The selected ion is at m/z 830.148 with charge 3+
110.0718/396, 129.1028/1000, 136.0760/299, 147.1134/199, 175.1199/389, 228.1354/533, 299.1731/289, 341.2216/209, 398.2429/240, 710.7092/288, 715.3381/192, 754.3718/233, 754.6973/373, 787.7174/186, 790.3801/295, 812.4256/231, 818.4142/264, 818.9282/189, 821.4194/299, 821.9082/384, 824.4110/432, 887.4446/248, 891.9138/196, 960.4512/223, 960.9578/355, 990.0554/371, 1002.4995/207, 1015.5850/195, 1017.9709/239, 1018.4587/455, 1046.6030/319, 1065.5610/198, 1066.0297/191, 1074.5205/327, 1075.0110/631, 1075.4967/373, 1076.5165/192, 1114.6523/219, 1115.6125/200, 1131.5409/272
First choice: IANVLKQSGTAYKVDVQLLKDGK
Confidence: tentative
Observed mass: 2487.422 Da
Fragment ions:
110.0718/396 [unassigned], 129.1028/1000 [y1-H2O], 136.0760/299 [Y immonium], 147.1134/199 [y1], 175.1199/389 [unassigned], 228.1354/533 [unassigned], 299.1731/289 [b3], 341.2216/209 [unassigned], 398.2429/240 [b4], 710.7092/288 [unassigned], 715.3381/192 [unassigned], 754.3718/233 [unassigned], 754.6973/373 [unassigned], 787.7174/186 [unassigned], 790.3801/295 [unassigned], 812.4256/231 [unassigned], 818.4142/264 [unassigned], 818.9282/189 [unassigned], 821.4194/299 [unassigned], 821.9082/384 [unassigned], 824.4110/432 [unassigned], 887.4446/248 [unassigned], 891.9138/196 [unassigned], 960.4512/223 [unassigned], 960.9578/355 [unassigned], 990.0554/371 [unassigned], 1002.4995/207 [unassigned], 1015.5850/195 [y9], 1017.9709/239 [unassigned], 1018.4587/455 [unassigned], 1046.6030/319 [unassigned], 1065.5610/198 [unassigned], 1066.0297/191 [unassigned], 1074.5205/327 [unassigned], 1075.0110/631 [unassigned], 1075.4967/373 [unassigned], 1076.5165/192 [unassigned], 1114.6523/219 [y10], 1115.6125/200 [unassigned], 1131.5409/272 [unassigned]

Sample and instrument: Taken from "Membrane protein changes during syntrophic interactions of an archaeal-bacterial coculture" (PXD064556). Species listed for the study: Nitratidesulfovibrio vulgaris str. Hildenborough and Methanococcus maripaludis S2. Conditions of this sample: material: whole cells; medium: CCMA medium, anaerobic, 37 °C; time: stationary phase. Digestion protease: trypsin. The spectra come from Orbitrap Exploris 480, and fragmentation was by HCD.